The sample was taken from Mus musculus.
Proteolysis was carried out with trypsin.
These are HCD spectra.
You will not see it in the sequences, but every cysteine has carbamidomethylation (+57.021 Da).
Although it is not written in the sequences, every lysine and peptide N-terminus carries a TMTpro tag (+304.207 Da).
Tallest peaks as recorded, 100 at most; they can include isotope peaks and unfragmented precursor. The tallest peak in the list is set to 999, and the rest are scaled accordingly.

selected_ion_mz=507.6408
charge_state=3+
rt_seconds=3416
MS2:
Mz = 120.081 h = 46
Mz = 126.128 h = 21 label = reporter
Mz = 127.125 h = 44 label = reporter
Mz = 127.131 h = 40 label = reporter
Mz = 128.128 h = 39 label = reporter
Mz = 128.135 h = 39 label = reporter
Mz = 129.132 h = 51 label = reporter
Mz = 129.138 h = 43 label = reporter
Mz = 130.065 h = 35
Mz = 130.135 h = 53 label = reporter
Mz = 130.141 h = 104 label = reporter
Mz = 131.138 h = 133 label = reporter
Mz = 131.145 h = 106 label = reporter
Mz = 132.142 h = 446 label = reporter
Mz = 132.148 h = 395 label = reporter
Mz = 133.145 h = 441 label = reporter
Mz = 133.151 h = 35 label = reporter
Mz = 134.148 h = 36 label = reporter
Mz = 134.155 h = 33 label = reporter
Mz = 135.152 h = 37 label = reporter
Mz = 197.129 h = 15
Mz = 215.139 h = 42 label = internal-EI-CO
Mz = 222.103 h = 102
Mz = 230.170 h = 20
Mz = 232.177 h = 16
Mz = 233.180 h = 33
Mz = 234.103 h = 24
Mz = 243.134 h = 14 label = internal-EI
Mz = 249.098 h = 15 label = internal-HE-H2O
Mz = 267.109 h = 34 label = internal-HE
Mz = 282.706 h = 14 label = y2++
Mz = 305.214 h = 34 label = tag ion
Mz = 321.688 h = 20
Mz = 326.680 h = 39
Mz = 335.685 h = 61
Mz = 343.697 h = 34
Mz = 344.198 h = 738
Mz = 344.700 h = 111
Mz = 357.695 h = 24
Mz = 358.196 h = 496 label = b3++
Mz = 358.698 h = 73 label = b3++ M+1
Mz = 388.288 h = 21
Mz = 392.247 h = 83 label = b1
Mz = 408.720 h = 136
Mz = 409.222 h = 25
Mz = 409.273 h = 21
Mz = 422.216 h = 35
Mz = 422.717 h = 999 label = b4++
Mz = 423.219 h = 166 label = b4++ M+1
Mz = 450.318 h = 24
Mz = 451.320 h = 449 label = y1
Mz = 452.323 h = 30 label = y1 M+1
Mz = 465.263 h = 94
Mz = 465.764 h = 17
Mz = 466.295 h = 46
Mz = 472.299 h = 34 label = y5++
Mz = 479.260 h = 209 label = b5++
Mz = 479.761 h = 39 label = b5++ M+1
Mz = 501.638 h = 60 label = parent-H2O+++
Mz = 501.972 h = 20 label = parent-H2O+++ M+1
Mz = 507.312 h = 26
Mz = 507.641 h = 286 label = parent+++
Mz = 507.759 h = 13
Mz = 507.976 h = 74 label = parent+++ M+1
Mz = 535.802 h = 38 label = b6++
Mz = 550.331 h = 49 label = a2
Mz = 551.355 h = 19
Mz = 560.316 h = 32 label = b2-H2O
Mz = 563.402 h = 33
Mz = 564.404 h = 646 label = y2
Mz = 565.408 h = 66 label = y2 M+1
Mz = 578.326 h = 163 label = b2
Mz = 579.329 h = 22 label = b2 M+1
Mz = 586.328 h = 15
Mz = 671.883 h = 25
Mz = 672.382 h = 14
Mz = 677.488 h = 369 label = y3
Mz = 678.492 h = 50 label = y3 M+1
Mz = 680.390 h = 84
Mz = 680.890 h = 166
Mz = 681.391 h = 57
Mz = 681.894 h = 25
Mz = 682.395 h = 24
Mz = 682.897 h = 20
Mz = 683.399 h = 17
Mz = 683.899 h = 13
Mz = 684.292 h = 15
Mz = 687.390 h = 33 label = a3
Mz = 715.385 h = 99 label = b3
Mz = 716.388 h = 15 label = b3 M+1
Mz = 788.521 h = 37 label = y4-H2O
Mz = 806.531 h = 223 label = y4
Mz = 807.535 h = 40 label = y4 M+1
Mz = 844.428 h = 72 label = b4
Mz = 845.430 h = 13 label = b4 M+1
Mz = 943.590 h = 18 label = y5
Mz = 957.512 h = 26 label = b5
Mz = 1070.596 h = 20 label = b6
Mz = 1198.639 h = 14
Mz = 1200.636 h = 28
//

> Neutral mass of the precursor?
1519.901 Da, found by subtracting 1.00728 from the m/z and multiplying the difference by 3.

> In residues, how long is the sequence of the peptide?
Its length is 7 residues.

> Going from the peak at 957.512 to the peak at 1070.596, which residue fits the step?
The residue mass of leucine or isoleucine (L/I) is 113.084, which matches the gap of 113.084.

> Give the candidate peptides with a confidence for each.
SWHEILK
Conf.: 99%
Other contenders: none

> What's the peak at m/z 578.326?
m/z 578.326 is labelled b2, which refers to the first 2 residues (SW), charge 1+.

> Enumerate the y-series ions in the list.
y1, y2, y3, y4 and y5.